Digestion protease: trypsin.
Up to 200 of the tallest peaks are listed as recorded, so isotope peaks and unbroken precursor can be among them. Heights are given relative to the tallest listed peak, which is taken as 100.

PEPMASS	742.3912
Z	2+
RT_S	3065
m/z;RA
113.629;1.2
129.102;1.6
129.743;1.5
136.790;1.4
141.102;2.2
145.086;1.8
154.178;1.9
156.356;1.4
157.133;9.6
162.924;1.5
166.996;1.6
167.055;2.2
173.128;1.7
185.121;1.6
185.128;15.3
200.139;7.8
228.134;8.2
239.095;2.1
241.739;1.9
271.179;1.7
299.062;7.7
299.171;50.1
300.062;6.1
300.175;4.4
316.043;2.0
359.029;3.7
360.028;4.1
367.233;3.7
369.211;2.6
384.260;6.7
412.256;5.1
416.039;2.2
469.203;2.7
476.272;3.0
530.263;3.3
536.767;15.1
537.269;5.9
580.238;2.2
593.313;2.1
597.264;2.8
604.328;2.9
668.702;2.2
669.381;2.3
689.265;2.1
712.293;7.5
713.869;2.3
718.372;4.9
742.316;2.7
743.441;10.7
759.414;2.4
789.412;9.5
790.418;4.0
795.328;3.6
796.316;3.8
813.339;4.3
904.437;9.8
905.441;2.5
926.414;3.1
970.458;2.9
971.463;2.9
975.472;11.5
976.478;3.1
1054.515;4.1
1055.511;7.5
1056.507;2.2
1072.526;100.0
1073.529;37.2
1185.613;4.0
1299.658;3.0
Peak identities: 476.27 = y4; 604.33 = y5; 718.37 = y6; 789.41 = y7; 904.44 = y8; 975.47 = y9; 1072.53 = y10; 536.77 = y10^2+; 1185.61 = y11; 593.31 = y11^2+; 1299.66 = y12; 185.13 = b2; 299.17 = b3; 412.26 = b4; 129.10 = y1-H2O; 1054.52 = y10-H2O; 1055.51 = y10-NH3; 157.13 = a2; 271.18 = a3; 384.26 = a4; 200.14 = int LN-CO; 228.13 = int LN; 469.20 = int PADAN; 597.26 = int PADANQ; 300.18 = b3 13C; 537.27 = y10^2+ 13C; 790.42 = y7 13C; 905.44 = y8 13C; 976.48 = y9 13C; 1056.51 = y10-NH3 13C; 1073.53 = y10 13C
Leading candidate: ALNLPADANQDTIK
Certainty: very strong
Calculated monoisotopic mass: 1482.7678 Da
Error: +0.0 ppm
Share of listed intensity explained: 75%
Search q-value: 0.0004
Observed mass: 1482.768 Da
Order not fixed by the main ion series: A1-L2, D11-K14